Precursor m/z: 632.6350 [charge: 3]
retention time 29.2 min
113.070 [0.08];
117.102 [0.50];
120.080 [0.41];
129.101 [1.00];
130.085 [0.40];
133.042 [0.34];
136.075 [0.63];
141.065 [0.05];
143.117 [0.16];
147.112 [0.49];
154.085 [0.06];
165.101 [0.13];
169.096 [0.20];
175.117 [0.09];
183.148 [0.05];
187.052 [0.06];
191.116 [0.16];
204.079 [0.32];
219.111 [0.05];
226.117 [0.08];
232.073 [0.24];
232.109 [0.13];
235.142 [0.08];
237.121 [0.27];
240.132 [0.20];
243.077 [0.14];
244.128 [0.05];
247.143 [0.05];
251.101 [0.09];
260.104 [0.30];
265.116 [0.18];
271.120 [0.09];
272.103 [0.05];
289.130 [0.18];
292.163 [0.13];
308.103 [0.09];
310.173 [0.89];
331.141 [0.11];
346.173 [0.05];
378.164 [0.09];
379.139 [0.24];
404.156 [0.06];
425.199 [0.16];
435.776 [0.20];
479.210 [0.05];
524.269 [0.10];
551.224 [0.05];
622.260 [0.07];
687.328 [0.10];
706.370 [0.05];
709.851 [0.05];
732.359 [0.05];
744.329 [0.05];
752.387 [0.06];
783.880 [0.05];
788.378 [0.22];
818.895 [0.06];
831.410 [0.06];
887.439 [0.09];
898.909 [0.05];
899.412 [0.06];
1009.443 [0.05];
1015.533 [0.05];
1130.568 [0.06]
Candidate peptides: {"VC(cam)AFC(cam)KDKVTYVDYK": "near certain"}
Monoisotopic mass: 1894.8957 Da; Precursor mass error: -6.6 ppm; Matched intensity: 74%; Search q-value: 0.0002; Protein: Small ribosomal subunit protein bS18A (rpsR1, P66470); Position in protein: 13-27; Neutral mass: 1894.883 Da; Stretches of unproven order: C5-K6
Fragment assignments:
113.070 [0.08] = unassigned;
117.102 [0.50] = unassigned;
120.080 [0.41] = imm F;
129.101 [1.00] = y1-H2O;
130.085 [0.40] = y1-NH3;
133.042 [0.34] = imm C(cam);
136.075 [0.63] = imm Y;
141.065 [0.05] = unassigned;
143.117 [0.16] = unassigned;
147.112 [0.49] = y1;
154.085 [0.06] = unassigned;
165.101 [0.13] = unassigned;
169.096 [0.20] = unassigned;
175.117 [0.09] = unassigned;
183.148 [0.05] = unassigned;
187.052 [0.06] = unassigned;
191.116 [0.16] = internal AF-CO;
204.079 [0.32] = internal C(cam)A-CO;
219.111 [0.05] = internal AF;
226.117 [0.08] = unassigned;
232.073 [0.24] = internal C(cam)A;
232.109 [0.13] = a2;
235.142 [0.08] = unassigned;
237.121 [0.27] = internal TY-CO;
240.132 [0.20] = unassigned;
243.077 [0.14] = unassigned;
244.128 [0.05] = internal KD;
247.143 [0.05] = unassigned;
251.101 [0.09] = unassigned;
260.104 [0.30] = b2;
265.116 [0.18] = internal TY;
271.120 [0.09] = unassigned;
272.103 [0.05] = unassigned;
289.130 [0.18] = internal C(cam)K;
292.163 [0.13] = y2-H2O;
308.103 [0.09] = internal FC(cam);
310.173 [0.89] = y2;
331.141 [0.11] = b3;
346.173 [0.05] = unassigned;
378.164 [0.09] = internal YVD;
379.139 [0.24] = internal C(cam)AF;
404.156 [0.06] = internal C(cam)KD;
425.199 [0.16] = y3;
435.776 [0.20] = unassigned;
479.210 [0.05] = internal TYVD;
524.269 [0.10] = y4;
551.224 [0.05] = internal FC(cam)KD;
622.260 [0.07] = unassigned;
687.328 [0.10] = y5;
706.370 [0.05] = unassigned;
709.851 [0.05] = y11++;
732.359 [0.05] = unassigned;
744.329 [0.05] = unassigned;
752.387 [0.06] = unassigned;
783.880 [0.05] = unassigned;
788.378 [0.22] = y6;
818.895 [0.06] = y13++;
831.410 [0.06] = unassigned;
887.439 [0.09] = y7;
898.909 [0.05] = y14++;
899.412 [0.06] = y14++ M+1;
1009.443 [0.05] = b8;
1015.533 [0.05] = y8;
1130.568 [0.06] = y9

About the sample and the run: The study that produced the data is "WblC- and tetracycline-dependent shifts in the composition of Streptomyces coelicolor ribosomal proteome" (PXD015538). Species sampled: Streptomyces coelicolor A3(2). The study tests whether the antibiotic-responsive transcription factor WblC (WhiB7) changes the protein composition of ribosomes during tetracycline stress in Streptomyces coelicolor. 70S ribosome fractions from untreated wild type, tetracycline-treated wild type and tetracycline-treated ΔwblC cells were compared by label-free quantitative proteomics. The peptides come from proteins digested with trypsin. Fragmentation by HCD; spectra measured on Q Exactive.